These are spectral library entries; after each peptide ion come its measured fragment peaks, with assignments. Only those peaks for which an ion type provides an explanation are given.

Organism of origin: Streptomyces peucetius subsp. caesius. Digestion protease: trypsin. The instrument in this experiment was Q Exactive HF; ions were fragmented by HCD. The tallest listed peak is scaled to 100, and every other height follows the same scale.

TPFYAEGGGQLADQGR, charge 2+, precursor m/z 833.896
120.081 79 F immonium
136.076 21 Y immonium
171.113 36 a2
175.119 22 y1
199.108 33 b2
217.134 31 internal PF-28
232.141 10 y2
245.129 37 internal PF
283.144 22 internal FY-28
311.139 17 internal FY
328.166 19 b3-18
346.176 54 b3
360.199 76 y3
382.177 7 internal FYA
408.192 18 internal PFY
475.227 14 y4
479.231 14 internal PFYA
481.245 22 a4
509.240 20 b4
546.263 17 y5
562.267 13 b5-18
580.281 11 b5
608.274 7 internal PFYAE
659.344 12 y6
709.326 8 b6
844.426 17 y8
901.452 29 y9
941.452 6 y10-17
958.469 100 y10
1087.513 70 y11
1158.550 96 y12
1321.614 54 y13
1468.684 28 y14
Assignment confidence: 0.99

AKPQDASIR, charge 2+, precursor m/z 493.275
70.066 48 P immonium
84.081 17 K-17 immonium
175.119 16 y1
200.139 21 b2
385.196 29 y7-17(2+)
393.708 97 y7(2+)
446.271 20 y4
561.296 42 y5
786.417 100 y7
Assignment confidence: 0.99

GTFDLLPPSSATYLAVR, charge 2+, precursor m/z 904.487
131.082 1 a2
136.076 2 Y immonium
145.098 2 internal AT-28
159.076 2 b2
173.093 3 internal AT
175.119 5 y1
199.180 4 internal LL-28
201.123 3 internal DL-28
227.176 3 internal LL
229.119 4 internal DL
263.103 4 internal FD
288.135 3 b3-18
342.205 2 internal DLL
346.141 1 internal TFD-18
364.150 3 internal TFD
369.178 3 internal PPSS
376.186 4 internal FDL
403.162 3 b4-18
421.171 5 b4
506.265 3 a5
516.245 10 b5-18
532.791 3 y10(2+)
534.256 6 b5
581.318 20 y11(2+)
619.344 2 a6
629.331 5 b6-18
647.337 2 b6
793.452 2 y7
880.485 3 y8
967.519 4 y9
1064.575 8 y10
1143.617 2 y11-18
1144.604 5 y11-17
1161.627 100 y11
1274.714 7 y12
Assignment confidence: 0.99